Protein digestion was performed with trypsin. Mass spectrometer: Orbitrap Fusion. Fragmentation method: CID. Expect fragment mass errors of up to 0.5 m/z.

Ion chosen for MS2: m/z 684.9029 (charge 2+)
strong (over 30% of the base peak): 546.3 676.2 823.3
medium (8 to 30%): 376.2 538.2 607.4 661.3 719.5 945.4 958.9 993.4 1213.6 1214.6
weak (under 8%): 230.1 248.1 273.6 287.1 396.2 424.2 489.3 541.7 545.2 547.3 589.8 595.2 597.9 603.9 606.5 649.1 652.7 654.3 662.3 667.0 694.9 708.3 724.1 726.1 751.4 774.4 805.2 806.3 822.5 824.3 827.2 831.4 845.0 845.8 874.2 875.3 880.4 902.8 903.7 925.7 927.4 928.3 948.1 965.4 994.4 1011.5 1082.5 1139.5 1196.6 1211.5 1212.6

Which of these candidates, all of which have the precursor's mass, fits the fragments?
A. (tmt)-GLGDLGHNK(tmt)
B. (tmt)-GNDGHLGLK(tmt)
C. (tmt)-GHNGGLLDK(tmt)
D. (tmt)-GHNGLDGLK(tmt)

D - (tmt)-GHNGLDGLK(tmt).

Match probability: 99%
Assigned peaks: 546.3 = y3, 823.3 = b6, 676.2 = precursor-H2O++, 376.2 = y1, 538.2 = b3, 661.3 = y4, 993.4 = b8, 945.4 = y7, 831.4 = y6, 547.3 = y3 M+1, 708.3 = b5, 824.3 = b6 M+1, 424.2 = b2, 1082.5 = y8, 541.7 = y8++, 287.1 = b1, 806.3 = b6-NH3, 595.2 = b4, 662.3 = y4 M+1, 880.4 = b7, 994.4 = b8 M+1, 927.4 = y7-H2O, 489.3 = y2